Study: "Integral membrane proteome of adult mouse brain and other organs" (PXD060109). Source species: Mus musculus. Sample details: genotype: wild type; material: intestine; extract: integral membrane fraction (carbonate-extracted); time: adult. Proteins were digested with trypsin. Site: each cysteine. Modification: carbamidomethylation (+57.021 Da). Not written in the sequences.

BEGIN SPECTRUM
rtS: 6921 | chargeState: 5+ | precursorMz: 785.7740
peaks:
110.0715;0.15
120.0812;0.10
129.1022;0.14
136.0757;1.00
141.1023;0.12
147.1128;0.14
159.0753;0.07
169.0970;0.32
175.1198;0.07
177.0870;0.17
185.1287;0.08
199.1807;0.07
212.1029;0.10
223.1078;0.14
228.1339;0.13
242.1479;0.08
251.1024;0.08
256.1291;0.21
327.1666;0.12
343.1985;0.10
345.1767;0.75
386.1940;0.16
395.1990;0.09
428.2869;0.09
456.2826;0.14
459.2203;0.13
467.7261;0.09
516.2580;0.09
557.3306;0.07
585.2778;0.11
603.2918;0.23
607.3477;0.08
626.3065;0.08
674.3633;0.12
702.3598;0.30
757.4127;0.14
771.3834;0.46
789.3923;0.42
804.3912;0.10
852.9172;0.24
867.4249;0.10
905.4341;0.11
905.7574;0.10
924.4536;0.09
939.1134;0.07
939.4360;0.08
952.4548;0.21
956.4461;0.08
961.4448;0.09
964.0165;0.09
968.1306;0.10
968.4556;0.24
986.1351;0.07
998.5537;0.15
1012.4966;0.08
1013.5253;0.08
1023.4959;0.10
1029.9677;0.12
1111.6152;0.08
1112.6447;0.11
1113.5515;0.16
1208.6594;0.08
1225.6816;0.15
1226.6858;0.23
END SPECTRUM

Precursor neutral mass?
Result 3923.834 Da; calc: (m/z − 1.00728) × 5.

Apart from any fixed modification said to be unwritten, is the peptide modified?
None to report.

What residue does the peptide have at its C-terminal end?
Lysine, i.e. K.

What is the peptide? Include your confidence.
REVMSVSYASTNLEWLHGCPPPYHTFEEPTYVK [99%]

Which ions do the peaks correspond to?
imm Y (136.0757) | b7-H2O (771.3834) | b7 (789.3923) | b6 (702.3598) | y14++ (852.9172) | b5 (603.2918) | b8 (952.4548) | b7-H2O++ (386.1940) | y9 (1113.5515) | imm H (110.0715) | int(SY-CO) (223.1078) | y1-H2O (129.1022) | y1 (147.1128) | int(NL) (228.1339) | a6 (674.3633) | y17++ (1029.9677) | b5-H2O (585.2778) | y22+++ (905.4341) | b9 (1023.4959) | y21+++ (867.4249) | imm F (120.0812) | y13++ (804.3912) | y24+++ (968.1306) | b4 (516.2580) | b8-H2O++ (467.7261) | b7++ (395.1990) | y16++ (961.4448) | y5 (607.3477) | y8 (1012.4966) | int(SY) (251.1024) | y23+++ (939.1134) | int(AS) (159.0753)

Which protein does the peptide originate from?
Cytochrome c oxidase subunit 1 (Mtco1, P00397), residues 480 to 512 (other genes whose proteins hold it: 3).

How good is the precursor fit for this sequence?
The error is +1.2 ppm relative to the theoretical m/z of 785.7730.

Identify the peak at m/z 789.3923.
What appears at m/z 789.3923 is b7, namely the first 7 residues (REVMSVS), charge 1+.

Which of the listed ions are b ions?
b4, b5, b6, b7, b8 and b9.